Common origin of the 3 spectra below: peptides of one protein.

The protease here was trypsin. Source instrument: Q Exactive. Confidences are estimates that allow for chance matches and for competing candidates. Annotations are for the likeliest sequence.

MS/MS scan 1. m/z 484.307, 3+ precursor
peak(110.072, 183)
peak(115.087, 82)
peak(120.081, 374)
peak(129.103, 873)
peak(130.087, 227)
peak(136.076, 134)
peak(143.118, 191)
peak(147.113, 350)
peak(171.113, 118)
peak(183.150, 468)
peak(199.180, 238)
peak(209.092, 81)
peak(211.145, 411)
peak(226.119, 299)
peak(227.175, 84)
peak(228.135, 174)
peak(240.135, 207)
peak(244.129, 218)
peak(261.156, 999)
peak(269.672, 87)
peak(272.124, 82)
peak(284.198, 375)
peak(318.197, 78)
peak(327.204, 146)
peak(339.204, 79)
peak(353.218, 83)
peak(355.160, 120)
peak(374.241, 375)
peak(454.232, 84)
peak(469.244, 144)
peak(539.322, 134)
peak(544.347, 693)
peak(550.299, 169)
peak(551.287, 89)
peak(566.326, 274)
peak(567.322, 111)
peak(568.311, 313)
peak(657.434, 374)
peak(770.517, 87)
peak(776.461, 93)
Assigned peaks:
ion	m/z
y1-H2O	129.10
y1-NH3	130.09
int LG-CO	143.12
y1	147.11
int LG	171.11
int LP-CO	183.15
int LL-CO	199.18
int LP	211.15
int LL	227.18
int IN	228.14
b2-NH3	240.14
y2-NH3	244.13
y2	261.16
int LLG	284.20
b3-NH3	355.16
y3	374.24
b4-NH3	454.23
y5	544.35
b5-H2O	566.33
y6	657.43
y7	770.52
b7-H2O	776.46
Hits:
1. QKDVLPLLGIINK	confident, 99%

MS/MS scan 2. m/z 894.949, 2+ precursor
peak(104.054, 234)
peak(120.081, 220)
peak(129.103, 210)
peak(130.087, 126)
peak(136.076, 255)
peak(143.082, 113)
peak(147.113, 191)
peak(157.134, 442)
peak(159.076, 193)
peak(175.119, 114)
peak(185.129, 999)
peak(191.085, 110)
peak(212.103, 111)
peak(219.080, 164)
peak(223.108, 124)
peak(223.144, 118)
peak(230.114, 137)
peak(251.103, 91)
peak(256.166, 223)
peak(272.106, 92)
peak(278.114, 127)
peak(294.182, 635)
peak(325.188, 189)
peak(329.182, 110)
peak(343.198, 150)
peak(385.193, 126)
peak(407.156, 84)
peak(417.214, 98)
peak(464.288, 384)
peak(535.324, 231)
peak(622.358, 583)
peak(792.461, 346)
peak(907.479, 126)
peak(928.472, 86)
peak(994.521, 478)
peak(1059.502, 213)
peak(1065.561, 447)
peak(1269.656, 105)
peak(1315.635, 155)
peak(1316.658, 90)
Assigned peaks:
ion	m/z
Imm-M	104.05
Imm-F	120.08
y1-H2O	129.10
y1-NH3	130.09
Imm-Y	136.08
int AA	143.08
y1	147.11
a2	157.13
int AS	159.08
b2	185.13
int SM-CO	191.09
int AAS-H2O	212.10
int SM	219.08
int SY-CO	223.11
int AAS	230.11
int SY	251.10
b3	256.17
y2	294.18
b4-H2O	325.19
int GISA	329.18
b4	343.20
y4	464.29
y5	535.32
y6	622.36
y8	792.46
y9	907.48
y10	994.52
y11	1065.56
Hits:
1. LAASMSYASDGISAGIFK	confident, 99%

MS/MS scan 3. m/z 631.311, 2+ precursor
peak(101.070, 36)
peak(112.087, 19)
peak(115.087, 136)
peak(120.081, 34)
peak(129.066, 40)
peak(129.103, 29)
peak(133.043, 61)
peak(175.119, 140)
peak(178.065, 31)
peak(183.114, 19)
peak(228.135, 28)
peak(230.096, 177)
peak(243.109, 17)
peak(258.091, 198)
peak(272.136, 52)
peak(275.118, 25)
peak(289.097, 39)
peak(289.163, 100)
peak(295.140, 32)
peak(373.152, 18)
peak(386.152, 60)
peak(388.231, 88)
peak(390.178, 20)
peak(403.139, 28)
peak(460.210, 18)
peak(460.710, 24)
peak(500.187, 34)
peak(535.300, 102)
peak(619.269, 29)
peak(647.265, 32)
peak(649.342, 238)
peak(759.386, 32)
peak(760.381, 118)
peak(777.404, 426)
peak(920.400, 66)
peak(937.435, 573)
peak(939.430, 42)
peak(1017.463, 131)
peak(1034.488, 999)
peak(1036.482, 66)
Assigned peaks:
ion	m/z
a2	101.07
Imm-R-NH3	112.09
Imm-F	120.08
b2	129.07
Imm-C(cam)	133.04
y1	175.12
b3	228.14
int PC(cam)-CO	230.10
int QN	243.11
int PC(cam)	258.09
y2-NH3	272.14
int C(cam)Q	289.10
y2	289.16
int PC(cam)Q	386.15
y3	388.23
int QNF	390.18
int C(cam)QN	403.14
y7-NH3++	460.71
y4	535.30
int PC(cam)QNF	647.27
y5	649.34
y6-NH3	760.38
y6	777.40
y7-NH3	920.40
y7	937.44
y8-NH3	1017.46
y8	1034.49
Hits:
1. AGVPC(cam)QNFVNR	confident, 99%

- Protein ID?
  M18 family aminopeptidase (HMPREF9195_01583, A0AA87NQY1, Treponema medium).

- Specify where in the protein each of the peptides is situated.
  QKDVLPLLGIINK (174-186), LAASMSYASDGISAGIFK (348-365), AGVPCQNFVNR (371-381).

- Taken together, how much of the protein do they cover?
  Sequence coverage: 42/437 residues, 10%.